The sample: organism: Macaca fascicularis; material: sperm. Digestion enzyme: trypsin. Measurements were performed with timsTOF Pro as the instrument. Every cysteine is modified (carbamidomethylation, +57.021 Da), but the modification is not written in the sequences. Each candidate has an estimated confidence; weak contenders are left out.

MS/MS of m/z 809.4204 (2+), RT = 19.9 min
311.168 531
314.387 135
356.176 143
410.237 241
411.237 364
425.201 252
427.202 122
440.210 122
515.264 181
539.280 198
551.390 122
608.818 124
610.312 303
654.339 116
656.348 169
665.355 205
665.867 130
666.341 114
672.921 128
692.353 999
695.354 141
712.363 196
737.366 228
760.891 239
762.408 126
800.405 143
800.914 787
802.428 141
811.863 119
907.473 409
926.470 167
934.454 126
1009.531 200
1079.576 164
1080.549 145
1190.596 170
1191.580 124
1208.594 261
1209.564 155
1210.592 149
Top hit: PNVVEATSKPGLYDK
How sure: confident
Other contenders: none
Calculated mass: 1616.8410 Da
Precursor error: -9.1 ppm
Bonds covered: 9 of 14
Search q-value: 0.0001
Annotation:
| m/z | ion |
|---|---|
| 692.353 | y6 |
| 800.914 | p-NH3++ |
| 311.168 | b3 |
| 907.473 | y8 |
| 610.312 | b6 |
| 1208.594 | y11 |
| 425.201 | y3 |
| 410.237 | b4 |
| 760.891 | y14++ |
| 539.280 | b5 |
| 1190.596 | y11-H2O |
| 926.470 | b9 |
| 1079.576 | y10 |
| 1080.549 | b11 |
| 800.405 | p-H2O++ |
| 695.354 | y13-NH3++ |
| 802.428 | y7-H2O |
| 1191.580 | y11-NH3 |
| 654.339 | y12++ |